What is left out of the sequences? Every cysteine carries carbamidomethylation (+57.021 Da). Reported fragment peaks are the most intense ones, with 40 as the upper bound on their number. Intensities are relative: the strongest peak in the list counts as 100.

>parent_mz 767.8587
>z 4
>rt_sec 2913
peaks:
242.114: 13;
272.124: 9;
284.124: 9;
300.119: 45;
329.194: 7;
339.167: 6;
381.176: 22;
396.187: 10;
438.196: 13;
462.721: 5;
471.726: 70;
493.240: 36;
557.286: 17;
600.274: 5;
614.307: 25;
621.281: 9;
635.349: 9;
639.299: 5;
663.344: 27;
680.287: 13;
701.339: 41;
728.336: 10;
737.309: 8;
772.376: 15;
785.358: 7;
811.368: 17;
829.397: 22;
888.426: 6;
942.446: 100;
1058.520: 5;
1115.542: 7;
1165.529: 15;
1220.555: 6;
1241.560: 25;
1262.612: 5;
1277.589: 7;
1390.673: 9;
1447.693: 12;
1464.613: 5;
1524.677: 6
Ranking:
1. GLP[Oxidation]GPPGAP[Oxidation]GPQGFQGPPGEP[Oxidation]GEP[Oxidation]GASGPMGPR	unlikely, 20%
2. GLPGPP[Oxidation]GAP[Oxidation]GPQGFQGPPGEP[Oxidation]GEP[Oxidation]GASGPMGPR	unlikely, 20%
Assigned peaks (first sequence): int. GAP[Oxidation] (242.114), int. PGE (284.124), int. GEP[Oxidation] (300.119), y3 (329.194), int. PGAP[Oxidation] (339.167), int. PPGE (381.176), int. P[Oxidation]GPQ (396.187), y10-H2O^2+ (462.721), y10^2+ (471.726), int. P[Oxidation]GPPGA (493.240), y5 (557.286), int. P[Oxidation]GPQGF (600.274), y6 (614.307), y13^2+ (621.281), a8 (635.349), b8 (663.344), y7 (701.339), y8 (772.376), y17^2+ (811.368), y9 (829.397), y10 (942.446), b12 (1058.520), b13 (1115.542), y13 (1241.560), b14 (1262.612), b15 (1390.673), b16 (1447.693), y16 (1524.677)

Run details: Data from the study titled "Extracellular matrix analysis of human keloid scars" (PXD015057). This one is from Homo sapiens. Experimental condition: material: dermis (de-epithelialized skin); extract: 4 M guanidine hydrochloride (integral ECM fraction). Proteolysis was carried out with trypsin. Acquisition instrument: Q Exactive.